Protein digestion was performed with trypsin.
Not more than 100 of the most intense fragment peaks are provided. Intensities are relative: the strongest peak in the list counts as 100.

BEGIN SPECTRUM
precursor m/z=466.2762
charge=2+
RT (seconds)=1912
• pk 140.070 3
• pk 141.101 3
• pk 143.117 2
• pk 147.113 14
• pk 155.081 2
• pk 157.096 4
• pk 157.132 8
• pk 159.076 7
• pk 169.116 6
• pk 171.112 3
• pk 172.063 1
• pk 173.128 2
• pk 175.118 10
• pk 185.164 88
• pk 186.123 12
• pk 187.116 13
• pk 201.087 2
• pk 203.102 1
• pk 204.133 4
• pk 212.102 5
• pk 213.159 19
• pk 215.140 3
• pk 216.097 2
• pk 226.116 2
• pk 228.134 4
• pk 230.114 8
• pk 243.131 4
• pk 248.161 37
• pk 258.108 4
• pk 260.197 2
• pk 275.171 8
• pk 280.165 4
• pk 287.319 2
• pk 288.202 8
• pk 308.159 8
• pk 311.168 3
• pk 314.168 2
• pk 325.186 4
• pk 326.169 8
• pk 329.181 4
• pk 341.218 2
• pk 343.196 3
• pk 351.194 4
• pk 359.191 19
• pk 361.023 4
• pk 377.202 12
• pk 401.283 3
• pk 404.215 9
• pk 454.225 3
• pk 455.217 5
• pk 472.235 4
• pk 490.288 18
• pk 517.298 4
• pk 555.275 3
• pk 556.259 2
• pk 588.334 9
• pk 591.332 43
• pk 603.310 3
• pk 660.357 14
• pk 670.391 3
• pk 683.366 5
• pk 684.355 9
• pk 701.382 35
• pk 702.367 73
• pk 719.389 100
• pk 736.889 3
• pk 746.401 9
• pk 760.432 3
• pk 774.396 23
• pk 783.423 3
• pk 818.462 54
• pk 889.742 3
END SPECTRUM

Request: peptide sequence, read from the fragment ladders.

Precursor m/z = 466.2762, charge = 2+, neutral mass = 930.538 Da.

Series: y; read from: C-terminus; start: water plus a proton (19.018):
y1 147.113: +128.095 = K
y2 248.161: +101.048 = T
y3 377.202: +129.041 = E
y4 490.288: +113.086 = L/I
y5 591.332: +101.044 = T
y6 719.389: +128.057 = Q
y7 818.462: +99.073 = V
How far from the last y ion to MH+? 113.08 = L/I

Starting from a proton (1.007), the b series reads from the N-terminus:
b2 213.159: +212.152 = a gap, perhaps L/I + V
b3 341.218: +128.059 = Q

Match: IVQTLETK, calculated mass 930.539 Da. Caveat: nothing in these steps tells L from I.

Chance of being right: 0.99
Peaks accounted for: y1 (147.113), y2 (248.161), y3 (377.202), y4 (490.288), y5 (591.332), y6 (719.389), y7 (818.462), b2 (213.159), b3 (341.218), y3-H2O (359.191), y6-H2O (701.382), y6-NH3 (702.367), y6-H2O(2+) (351.194), a2 (185.164), internal QT-H2O (212.102), internal TL (215.140), internal VQ (228.134), internal QT (230.114), internal LE (243.131), internal QTL-H2O (325.186), internal VQT (329.181), internal QTL (343.196)